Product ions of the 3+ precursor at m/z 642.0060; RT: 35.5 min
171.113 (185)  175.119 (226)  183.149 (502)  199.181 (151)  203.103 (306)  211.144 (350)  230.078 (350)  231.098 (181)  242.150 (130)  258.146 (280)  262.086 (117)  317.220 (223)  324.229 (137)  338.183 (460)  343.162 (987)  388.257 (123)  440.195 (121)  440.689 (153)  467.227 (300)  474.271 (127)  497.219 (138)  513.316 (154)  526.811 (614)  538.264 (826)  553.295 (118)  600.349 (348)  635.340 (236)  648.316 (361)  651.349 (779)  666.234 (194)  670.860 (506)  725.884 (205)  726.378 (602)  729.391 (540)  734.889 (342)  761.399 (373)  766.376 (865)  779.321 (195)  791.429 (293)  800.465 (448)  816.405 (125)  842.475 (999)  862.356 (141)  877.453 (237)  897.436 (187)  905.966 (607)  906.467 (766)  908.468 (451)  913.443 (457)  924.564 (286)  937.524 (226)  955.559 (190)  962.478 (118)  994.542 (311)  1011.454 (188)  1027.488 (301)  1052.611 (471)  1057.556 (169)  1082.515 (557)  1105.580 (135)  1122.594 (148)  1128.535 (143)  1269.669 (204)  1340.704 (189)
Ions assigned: 317.220 (y3) | 388.257 (y4) | 800.465 (y9) | 937.524 (y10) | 994.542 (y11) | 1122.594 (y12) | 1269.669 (y13) | 635.340 (y13²⁺) | 1340.704 (y14) | 670.860 (y14²⁺) | 734.889 (y15²⁺) | 791.429 (y16²⁺) | 877.453 (y17²⁺) | 905.966 (y18²⁺) | 171.113 (b2) | 343.162 (b3) | 1105.580 (y12-NH3) | 553.295 (y12-NH3²⁺) | 726.378 (y15-NH3²⁺) | 913.443 (b8-NH3) | 242.150 (int LAG) | 906.467 (y18²⁺ iso1)
First choice: IGD(+57.02)LQAFQGHGAGNLAGLK (prob. 0.90)
Modifications: carbamidomethylation on D3
Theoretical neutral mass: 1922.9963 Da
Precursor error: -0.0 ppm
Explained intensity: 35%
Bonds covered: 12 of 18
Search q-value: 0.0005
Protein match: Amino acid transporter heavy chain SLC3A2 (SLC3A2, P08195)
Location: 227-245
Protein's organism: Homo sapiens
Residues whose order the peaks leave open: G11-L15, G17-K19

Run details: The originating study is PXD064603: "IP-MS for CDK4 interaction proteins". The sample comes from Homo sapiens. Recorded for this sample: strain: HEK-293T; material: cells; genotype: Flag empty vector; treatment: anti-Flag immunoprecipitation; time: 48 h after transfection; extract: Flag M2-agarose pull-down, SDS-PAGE. Enzyme: trypsin. These are HCD spectra acquired on Orbitrap Fusion Lumos.